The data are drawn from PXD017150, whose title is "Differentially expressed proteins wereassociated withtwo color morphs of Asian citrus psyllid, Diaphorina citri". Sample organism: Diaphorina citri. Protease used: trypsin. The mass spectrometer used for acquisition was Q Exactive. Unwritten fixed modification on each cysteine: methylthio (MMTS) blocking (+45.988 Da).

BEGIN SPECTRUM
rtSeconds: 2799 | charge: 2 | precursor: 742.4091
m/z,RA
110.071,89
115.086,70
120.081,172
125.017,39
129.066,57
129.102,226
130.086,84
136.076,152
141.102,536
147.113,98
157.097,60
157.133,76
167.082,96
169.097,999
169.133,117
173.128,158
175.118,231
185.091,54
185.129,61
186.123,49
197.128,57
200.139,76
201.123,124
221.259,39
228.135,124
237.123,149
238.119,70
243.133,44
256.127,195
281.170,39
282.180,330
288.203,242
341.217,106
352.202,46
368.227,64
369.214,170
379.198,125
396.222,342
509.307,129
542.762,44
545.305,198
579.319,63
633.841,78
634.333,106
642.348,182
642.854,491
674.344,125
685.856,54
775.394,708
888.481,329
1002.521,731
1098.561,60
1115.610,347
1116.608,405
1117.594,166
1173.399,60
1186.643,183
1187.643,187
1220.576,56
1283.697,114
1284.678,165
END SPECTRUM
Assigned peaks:
- 173.128: a2
- 175.118: y1
- 201.123: b2
- 238.119: int(SPA-H2O)
- 256.127: int(SPA)
- 282.180: int(PAL)
- 288.203: y2
- 341.217: a4
- 369.214: b4
- 379.198: y6-H2O(2+)
- 396.222: int(PALN)
- 509.307: int(PALNI)
- 545.305: y4
- 579.319: b6-NH3
- 633.841: y11-NH3(2+)
- 642.348: y11(2+)
- 674.344: y5
- 775.394: y6
- 888.481: y7
- 1002.521: y8
- 1115.610: y9
- 1116.608: y9 iso1
- 1186.643: y10
- 1187.643: y10 iso1
- 1283.697: y11
Suggested sequence: LSPALNITEQELR
Assignment confidence: 99%
Modifications: none; Chemical formula: C64H110N18O22; Error: -0.4 ppm; Taxon: Diaphorina citri; Measured neutral mass: 1482.804 Da; Residues whose order the peaks leave open: L1-S2, Q10-E11